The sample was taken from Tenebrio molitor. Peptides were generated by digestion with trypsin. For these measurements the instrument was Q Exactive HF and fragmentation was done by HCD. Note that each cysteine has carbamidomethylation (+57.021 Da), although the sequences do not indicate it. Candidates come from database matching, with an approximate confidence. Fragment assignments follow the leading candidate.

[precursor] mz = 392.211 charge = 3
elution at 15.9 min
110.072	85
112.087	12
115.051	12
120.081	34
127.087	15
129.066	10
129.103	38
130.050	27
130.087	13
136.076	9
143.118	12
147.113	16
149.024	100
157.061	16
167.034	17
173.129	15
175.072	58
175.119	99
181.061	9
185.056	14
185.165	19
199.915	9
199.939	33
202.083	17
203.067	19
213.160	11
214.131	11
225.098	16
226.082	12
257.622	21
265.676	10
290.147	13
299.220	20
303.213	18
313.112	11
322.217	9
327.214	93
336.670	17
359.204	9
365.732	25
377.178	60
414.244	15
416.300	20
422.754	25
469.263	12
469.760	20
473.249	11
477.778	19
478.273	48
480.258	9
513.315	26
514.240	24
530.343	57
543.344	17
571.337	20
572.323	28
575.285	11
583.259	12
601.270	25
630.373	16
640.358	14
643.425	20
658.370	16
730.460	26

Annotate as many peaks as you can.
175.119 (y1 +R), 303.213 (y2 +K), 416.300 (y3 +L), 530.343 (y4 +N), 265.676 (y4^2), 643.425 (y5 +L), 322.217 (y5^2), 730.460 (y6 +S), 365.732 (y6^2), 422.754 (y7^2 +N), 203.067 (b2 +DS), 513.315 (y4-17), 414.244 (y7-17^2), 477.778 (y8-18^2), 478.273 (y8-17^2), 185.056 (b2-18), 313.112 (b3-18), 175.072 (a2), 112.087 (imm. R-17)

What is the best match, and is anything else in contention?
DSQNSLNLKR [0.99]

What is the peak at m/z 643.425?
The identity of the m/z 643.425 peak is y5: the last 5 residues (LNLKR), charge 1+.

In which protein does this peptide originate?
Apolipophorin (GEV33_014302, A0A8J6LD42), residues 131 to 140.

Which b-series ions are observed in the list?
b2.

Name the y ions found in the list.
y1, y2, y3, y4, y5, y6 and y7.